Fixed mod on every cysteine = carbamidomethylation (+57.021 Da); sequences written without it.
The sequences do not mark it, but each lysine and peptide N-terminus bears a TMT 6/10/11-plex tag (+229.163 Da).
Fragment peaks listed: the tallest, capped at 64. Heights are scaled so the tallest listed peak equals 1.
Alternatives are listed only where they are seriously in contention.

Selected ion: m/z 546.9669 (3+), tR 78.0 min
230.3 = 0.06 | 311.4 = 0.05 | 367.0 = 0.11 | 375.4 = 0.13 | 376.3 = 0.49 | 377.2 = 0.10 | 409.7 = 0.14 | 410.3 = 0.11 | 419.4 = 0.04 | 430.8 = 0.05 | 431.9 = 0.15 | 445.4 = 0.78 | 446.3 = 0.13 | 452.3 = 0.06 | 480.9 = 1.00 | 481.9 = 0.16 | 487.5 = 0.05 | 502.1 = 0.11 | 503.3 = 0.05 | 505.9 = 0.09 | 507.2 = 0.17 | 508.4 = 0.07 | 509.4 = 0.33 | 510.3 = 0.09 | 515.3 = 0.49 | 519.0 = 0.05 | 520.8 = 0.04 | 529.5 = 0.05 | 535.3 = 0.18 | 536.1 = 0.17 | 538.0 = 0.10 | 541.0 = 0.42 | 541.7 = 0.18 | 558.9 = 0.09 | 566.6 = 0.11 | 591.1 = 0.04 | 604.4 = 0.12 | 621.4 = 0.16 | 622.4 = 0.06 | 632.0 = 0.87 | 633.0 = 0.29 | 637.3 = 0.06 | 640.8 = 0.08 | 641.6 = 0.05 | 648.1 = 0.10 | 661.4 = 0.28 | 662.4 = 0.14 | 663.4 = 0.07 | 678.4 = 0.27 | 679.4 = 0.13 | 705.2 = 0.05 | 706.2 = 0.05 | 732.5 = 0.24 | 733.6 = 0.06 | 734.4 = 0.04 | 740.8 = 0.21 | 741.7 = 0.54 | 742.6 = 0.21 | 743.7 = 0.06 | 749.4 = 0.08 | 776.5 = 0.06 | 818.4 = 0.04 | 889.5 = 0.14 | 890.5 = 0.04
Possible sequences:
#1 QFQQGAAGNMK with an M+1 precursor, probability 90%
#2 EYRAAGEQEK, probability 5%
Modifications: only the fixed ones | Chemical formula: C65[13C]8H118N18[15N]2O20S | Bond coverage: 7 of 10 | Neutral mass: 1637.879 Da (M+1 peak) | Order not shown by the fragments: F2-G5
Peak identities, assuming the first: y3(2+) 311.4 | y5(2+) 375.4 | y1 376.3 | y1 iso1 377.2 | b5(2+) 409.7 | b6(2+) 445.4 | b7(2+) 480.9 | y2 507.2 | y2 iso1 508.4 | b8(2+) 509.4 | prec-H2O(3+) 541.0 | b9(2+) 566.6 | y3-NH3 604.4 | y3 621.4 | y3 iso1 622.4 | b10(2+) 632.0 | y10(2+) 640.8 | y4-NH3 661.4 | y4-NH3 iso1 662.4 | y4 678.4 | y4 iso1 679.4 | y5 749.4 | b5 818.4 | b6 889.5 | b6 iso1 890.5

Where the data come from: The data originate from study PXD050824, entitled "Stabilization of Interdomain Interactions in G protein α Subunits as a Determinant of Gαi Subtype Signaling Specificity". This one is from Homo sapiens. The sample was digested using trypsin. The mass spectrometer used was Orbitrap Fusion, with CID as the fragmentation method. Fragment masses are of low resolution, good to about 0.5 m/z.